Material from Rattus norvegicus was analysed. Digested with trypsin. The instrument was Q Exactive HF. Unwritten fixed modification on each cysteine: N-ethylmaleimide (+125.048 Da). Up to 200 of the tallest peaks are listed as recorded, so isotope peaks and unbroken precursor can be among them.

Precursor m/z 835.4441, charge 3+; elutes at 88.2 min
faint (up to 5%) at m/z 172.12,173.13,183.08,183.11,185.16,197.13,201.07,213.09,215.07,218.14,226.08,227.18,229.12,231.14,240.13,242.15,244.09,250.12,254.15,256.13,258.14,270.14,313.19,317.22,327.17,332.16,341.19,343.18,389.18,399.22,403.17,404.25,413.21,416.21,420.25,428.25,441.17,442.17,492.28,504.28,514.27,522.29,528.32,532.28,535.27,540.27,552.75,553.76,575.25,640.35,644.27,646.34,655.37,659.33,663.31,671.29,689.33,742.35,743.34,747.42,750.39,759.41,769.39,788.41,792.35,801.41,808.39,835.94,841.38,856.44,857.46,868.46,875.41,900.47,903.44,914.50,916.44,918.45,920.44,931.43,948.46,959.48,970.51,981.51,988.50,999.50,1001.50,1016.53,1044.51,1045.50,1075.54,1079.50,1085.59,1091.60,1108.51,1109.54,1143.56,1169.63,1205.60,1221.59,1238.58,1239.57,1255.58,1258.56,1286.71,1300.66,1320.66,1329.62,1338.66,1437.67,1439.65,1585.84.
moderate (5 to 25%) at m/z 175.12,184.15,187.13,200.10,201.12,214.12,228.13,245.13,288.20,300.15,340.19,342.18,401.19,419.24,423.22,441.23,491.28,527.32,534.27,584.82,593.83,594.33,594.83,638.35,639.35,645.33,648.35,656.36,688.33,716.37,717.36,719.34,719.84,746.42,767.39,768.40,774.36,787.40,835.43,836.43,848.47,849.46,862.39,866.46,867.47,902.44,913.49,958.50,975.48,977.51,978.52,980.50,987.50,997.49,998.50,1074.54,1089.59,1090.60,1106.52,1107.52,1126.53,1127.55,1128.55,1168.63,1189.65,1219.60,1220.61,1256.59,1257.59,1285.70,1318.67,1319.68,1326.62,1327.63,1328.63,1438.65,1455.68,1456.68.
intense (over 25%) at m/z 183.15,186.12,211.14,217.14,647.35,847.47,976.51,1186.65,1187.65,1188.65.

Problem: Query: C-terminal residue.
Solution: R (arginine).

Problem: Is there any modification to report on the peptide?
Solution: The answer is no.

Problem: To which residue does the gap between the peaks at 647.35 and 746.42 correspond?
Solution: The separation is 99.07, consistent with valine (V) at residue mass 99.07.

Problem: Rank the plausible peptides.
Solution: MLSSIMEKGELVPLETVLDMLR - 99%

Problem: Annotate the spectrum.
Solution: int. LS-CO at 173.13, y1 at 175.12, int. LS-H2O at 183.11, int. PL-CO at 183.15, int. PL-CO isotope at 184.15, int. KG at 186.12, int. KG isotope at 187.13, int. VP at 197.13, int. LS at 201.12, int. PL at 211.14, a2 at 217.14, a2 isotope at 218.14, int. LD at 229.12, int. EK-H2O at 240.13, b2 at 245.13, int. EK at 258.14, y2 at 288.20, int. GEL at 300.15, b3 at 332.16, int. PLE at 340.19, int. PLE isotope at 341.19, int. MEK at 389.18, int. GELV at 399.22, b4-H2O at 401.19, y3 at 419.24, y3 isotope at 420.25, int. KGEL at 428.25, int. PLET at 441.23, a5 at 504.28, b5-H2O at 514.27, b5 at 532.28, y4 at 534.27, y4 isotope at 535.27, b10 2+ at 553.76, y10-H2O 2+ at 584.82, y10 2+ at 593.83, y10 2+ isotope at 594.33, y10 2+ 2nd isotope at 594.83, y5 at 647.35, y5 isotope at 648.35, b6 at 663.31, y6 at 746.42, y6 isotope at 747.42, b7 at 792.35, y7 at 847.47, y7 isotope at 848.47, b8-H2O at 902.44, b8-H2O isotope at 903.44, b8 at 920.44, y8-H2O at 958.50, y8 at 976.51, y8 isotope at 977.51, y8 2nd isotope at 978.52, y9 at 1089.59, y9 isotope at 1090.60, y9 2nd isotope at 1091.60, b10 at 1106.52, b10 isotope at 1107.52, y10-H2O at 1168.63, y10-H2O isotope at 1169.63, y10 at 1186.65, y10 isotope at 1187.65, y10 2nd isotope at 1188.65, y10 3rd isotope at 1189.65, b11 at 1219.60, b11 isotope at 1220.61, b12-H2O at 1300.66, b12 at 1318.67, b12 isotope at 1319.68
Probable co-eluting peptide: NVQAEEMVEFSSGLK/2 at m/z 834.40, with b2 at 214.12, y3 at 317.22, b3 at 342.18, y4 at 404.25, b4 at 413.21, y5 at 491.28, y6 at 638.35, y7 at 767.39, y8 at 866.46, y9 at 997.49, y11 at 1255.58, y12 at 1326.62